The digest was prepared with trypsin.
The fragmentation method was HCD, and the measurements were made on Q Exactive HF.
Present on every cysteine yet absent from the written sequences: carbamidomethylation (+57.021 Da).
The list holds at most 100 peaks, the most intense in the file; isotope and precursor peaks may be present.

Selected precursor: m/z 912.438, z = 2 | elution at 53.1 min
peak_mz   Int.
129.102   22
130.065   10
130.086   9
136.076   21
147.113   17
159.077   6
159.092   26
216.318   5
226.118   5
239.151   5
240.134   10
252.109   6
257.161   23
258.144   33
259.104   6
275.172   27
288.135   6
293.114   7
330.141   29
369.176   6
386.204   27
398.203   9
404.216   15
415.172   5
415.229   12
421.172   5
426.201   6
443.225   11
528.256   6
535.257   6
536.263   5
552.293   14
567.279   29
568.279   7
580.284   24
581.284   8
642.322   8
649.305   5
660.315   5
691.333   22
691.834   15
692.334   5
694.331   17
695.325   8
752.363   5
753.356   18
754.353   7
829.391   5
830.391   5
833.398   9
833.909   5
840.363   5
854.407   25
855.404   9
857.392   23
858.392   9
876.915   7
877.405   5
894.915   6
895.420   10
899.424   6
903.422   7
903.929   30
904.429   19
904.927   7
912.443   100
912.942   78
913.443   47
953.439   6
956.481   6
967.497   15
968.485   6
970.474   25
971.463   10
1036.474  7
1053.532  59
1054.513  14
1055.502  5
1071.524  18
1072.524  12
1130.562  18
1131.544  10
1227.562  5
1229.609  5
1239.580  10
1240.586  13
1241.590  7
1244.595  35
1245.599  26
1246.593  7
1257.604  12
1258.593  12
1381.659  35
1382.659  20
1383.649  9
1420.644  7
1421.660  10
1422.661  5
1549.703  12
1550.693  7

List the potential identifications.
ASGNIHNYLTWYQ[Deamidated]QK (firm, 99%)

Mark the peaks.
y1-H2O: 129.102
y1-NH3: 130.086
Imm-Y: 136.076
y1: 147.113
b2: 159.077
Imm-W: 159.092
int. HN: 252.109
y2-H2O: 257.161
y2-NH3: 258.144
int. SGN: 259.104
y2: 275.172
int. TW: 288.135
int. YQ[Deamidated]: 293.114
b4: 330.141
y3-H2O: 386.204
y3: 404.216
int. HNY: 415.172
a5: 415.229
int. YQ[Deamidated]Q: 421.172
b5-NH3: 426.201
b5: 443.225
int. IHNY: 528.256
a6: 552.293
y4: 567.279
y4 13C: 568.279
b6: 580.284
b6 13C: 581.284
y10²⁺: 691.333
y10²⁺ 13C: 691.834
y10²⁺ 13C2: 692.334
b7: 694.331
y5: 753.356
y5 13C: 754.353
a8: 829.391
a8 13C: 830.391
y13²⁺: 833.398
b8-NH3: 840.363
y6: 854.407
y6 13C: 855.404
b8: 857.392
b8 13C: 858.392
y14²⁺: 876.915
precursor-NH3²⁺: 903.929
precursor-NH3²⁺ 13C: 904.429
precursor-NH3²⁺ 13C2: 904.927
precursor²⁺: 912.443
precursor²⁺ 13C: 912.942
precursor²⁺ 13C2: 913.443
b9-NH3: 953.439
y7: 967.497
b9: 970.474
b10: 1071.524
b10 13C: 1072.524
y8: 1130.562
y9-NH3: 1227.562
a11: 1229.609
b11-H2O: 1239.580
b11-NH3: 1240.586
b11-NH3 13C: 1241.590
y9: 1244.595
y9 13C: 1245.599
y9 13C2: 1246.593
b11: 1257.604
y10: 1381.659
y10 13C: 1382.659
b13: 1549.703
b13 13C: 1550.693

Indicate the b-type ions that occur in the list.
b2, b4, b5, b6, b7, b8, b9, b10, b11 and b13.

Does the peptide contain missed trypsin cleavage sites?
It has none.

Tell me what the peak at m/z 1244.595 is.
At m/z 1244.595: y9, corresponding to the last 9 residues (NYLTWYQQK), charge 1+.

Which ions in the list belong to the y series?
y1, y2, y3, y4, y5, y6, y7, y8, y9, y10, y13 and y14.